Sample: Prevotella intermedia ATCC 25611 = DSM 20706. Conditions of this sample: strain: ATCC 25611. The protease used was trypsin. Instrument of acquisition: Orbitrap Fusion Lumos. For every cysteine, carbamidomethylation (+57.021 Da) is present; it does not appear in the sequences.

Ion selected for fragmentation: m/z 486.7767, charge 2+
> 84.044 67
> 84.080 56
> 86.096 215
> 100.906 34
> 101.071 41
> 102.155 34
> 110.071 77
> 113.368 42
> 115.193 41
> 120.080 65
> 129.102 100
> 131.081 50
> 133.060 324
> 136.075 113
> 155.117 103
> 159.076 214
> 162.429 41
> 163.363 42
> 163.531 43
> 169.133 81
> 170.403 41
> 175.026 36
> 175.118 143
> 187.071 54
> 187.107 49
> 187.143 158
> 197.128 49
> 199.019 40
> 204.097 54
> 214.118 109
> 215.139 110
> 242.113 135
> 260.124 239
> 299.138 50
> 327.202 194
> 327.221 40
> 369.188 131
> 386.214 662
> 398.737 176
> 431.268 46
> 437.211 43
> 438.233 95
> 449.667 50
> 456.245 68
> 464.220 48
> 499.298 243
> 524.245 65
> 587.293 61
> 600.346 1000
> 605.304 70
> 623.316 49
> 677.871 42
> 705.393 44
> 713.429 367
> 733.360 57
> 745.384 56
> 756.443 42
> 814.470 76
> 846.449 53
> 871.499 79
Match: TGTLTIPNR (prob. 99%)
Modifications: none
Precursor error: -1.2 ppm
Share of listed intensity explained: 60%
Bond coverage: 7 of 8
Order not fixed by the main ion series: P7-N8
Peak annotations: 86.096 is immonium L/I | 131.081 is a2+ | 159.076 is b2+ | 175.118 is y1+ | 187.143 is internal TL-CO | 197.128 is internal TL-H2O | 215.139 is internal TL | 242.113 is b3-H2O+ | 260.124 is b3+ | 369.188 is y3-NH3+ | 386.214 is y3+ | 398.737 is y7-H2O++ | 456.245 is b5-H2O+ | 499.298 is y4+ | 600.346 is y5+ | 713.429 is y6+ | 814.470 is y7+ | 871.499 is y8+